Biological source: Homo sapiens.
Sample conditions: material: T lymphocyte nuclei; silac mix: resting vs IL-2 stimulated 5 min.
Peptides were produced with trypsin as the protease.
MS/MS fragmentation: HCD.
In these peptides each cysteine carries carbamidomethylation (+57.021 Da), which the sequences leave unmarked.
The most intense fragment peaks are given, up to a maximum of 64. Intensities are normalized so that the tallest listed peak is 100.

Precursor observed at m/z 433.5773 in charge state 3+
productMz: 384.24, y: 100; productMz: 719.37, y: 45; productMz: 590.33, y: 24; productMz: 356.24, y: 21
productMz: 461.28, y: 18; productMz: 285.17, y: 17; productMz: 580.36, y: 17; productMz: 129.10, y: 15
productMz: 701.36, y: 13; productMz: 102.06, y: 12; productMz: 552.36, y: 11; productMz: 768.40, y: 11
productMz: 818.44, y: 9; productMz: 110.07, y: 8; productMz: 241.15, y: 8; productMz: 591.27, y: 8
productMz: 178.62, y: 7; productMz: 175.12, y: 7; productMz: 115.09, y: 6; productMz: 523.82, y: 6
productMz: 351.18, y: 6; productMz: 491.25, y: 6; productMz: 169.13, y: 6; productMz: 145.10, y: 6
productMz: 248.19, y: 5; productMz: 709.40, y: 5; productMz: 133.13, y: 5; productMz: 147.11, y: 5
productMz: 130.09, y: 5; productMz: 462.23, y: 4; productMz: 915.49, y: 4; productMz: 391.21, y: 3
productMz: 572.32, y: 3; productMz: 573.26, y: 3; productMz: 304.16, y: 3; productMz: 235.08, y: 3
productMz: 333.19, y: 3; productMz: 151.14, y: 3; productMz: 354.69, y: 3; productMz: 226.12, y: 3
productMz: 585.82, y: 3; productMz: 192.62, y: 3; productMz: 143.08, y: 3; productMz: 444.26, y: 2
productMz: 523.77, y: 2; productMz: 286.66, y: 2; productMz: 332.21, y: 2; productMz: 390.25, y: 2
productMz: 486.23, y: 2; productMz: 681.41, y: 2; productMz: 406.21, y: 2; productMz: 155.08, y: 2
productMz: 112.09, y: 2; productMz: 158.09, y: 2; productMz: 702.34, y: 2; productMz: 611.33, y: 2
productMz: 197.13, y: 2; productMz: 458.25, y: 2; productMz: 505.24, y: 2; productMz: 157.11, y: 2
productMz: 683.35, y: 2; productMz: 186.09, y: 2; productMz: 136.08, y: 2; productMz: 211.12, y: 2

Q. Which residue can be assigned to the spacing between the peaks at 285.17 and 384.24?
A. Subtraction gives 99.07, which matches the residue mass of valine (V) (99.07).

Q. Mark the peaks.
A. 147.11 y1, 390.25 y3, 461.28 y4, 590.33 y5, 719.37 y6, 818.44 y7, 915.49 y8, 458.25 y8++, 285.17 b2, 384.24 b3, 192.62 b3++, 241.15 b4++, 580.36 b5, 709.40 b6, 129.10 y1-H2O, 130.09 y1-NH3, 444.26 y4-NH3, 572.32 y5-H2O, 286.66 y5-H2O++, 701.36 y6-H2O, 702.34 y6-NH3, 351.18 y6-H2O++, 356.24 a3, 552.36 a5, 681.41 a6, 169.13 int VP-CO, 197.13 int VP, 486.23 int EEAR, 102.06 imm(E), 112.09 imm(R-NH3)

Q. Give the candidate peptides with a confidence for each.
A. RQVPVEEARSK (confidence 0.99)